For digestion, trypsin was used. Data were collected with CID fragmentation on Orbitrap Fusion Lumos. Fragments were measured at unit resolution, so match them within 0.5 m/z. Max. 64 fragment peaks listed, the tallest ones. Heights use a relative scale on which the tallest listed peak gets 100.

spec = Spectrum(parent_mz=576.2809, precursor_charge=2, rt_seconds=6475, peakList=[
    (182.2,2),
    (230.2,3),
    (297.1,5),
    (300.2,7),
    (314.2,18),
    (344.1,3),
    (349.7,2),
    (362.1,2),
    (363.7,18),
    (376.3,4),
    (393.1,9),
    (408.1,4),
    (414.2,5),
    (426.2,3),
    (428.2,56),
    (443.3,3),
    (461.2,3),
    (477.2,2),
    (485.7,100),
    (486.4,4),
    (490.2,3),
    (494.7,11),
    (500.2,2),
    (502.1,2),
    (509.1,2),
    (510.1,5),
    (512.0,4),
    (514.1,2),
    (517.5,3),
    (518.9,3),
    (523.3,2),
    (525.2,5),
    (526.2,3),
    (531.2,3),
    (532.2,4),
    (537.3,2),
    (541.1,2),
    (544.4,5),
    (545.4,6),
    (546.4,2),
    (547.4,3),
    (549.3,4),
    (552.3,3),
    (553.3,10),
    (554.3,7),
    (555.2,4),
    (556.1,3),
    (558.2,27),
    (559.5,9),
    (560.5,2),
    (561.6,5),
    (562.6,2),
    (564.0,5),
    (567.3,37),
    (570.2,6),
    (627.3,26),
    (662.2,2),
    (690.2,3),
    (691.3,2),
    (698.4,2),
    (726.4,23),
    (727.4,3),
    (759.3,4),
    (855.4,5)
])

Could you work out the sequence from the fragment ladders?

Charge 2+ and m/z 576.2809 put the neutral mass of the precursor at 1150.547 Da.

Reading from the C-terminal end, the y series starts at water plus a proton (19.018):
y1 182.2: +163.2 = Y
y2 297.1: +114.9 = D
y3 426.2: +129.1 = E
y4 525.2: +99.0 = V
y5 662.2: +137.0 = H
y6 759.3: +97.1 = P
From the last y ion to the whole peptide (MH+): 392.3 = Y with the terminal +229.16

b ladder as read from the N-terminus, with a proton (1.007) as the base:
b1 393.1: +392.1 = Y with the terminal +229.16
b2 490.2: +97.1 = P
b3 627.3: +137.1 = H
b4 726.4: +99.1 = V
b5 855.4: +129.0 = E
From the final b ion to the full peptide (MH+, water subtracted): 278.1 = a gap that may be D + Y, or F + M, or M + M(+15.99) (this step gives no order)

Matched peptide: [TMT6plex]-YPHVEDY. Calculated mass: 1150.550 Da.

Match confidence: secure
Peak annotations: y1 182.2; y2 297.1; b4++ 363.7; b1 393.1; y3-H2O 408.1; y3 426.2; b5++ 428.2; b6++ 485.7; b2 490.2; y4 525.2; precursor-H2O++ 567.3; b3 627.3; y5 662.2; a4 698.4; b4 726.4; b4 isotope 727.4; y6 759.3; b5 855.4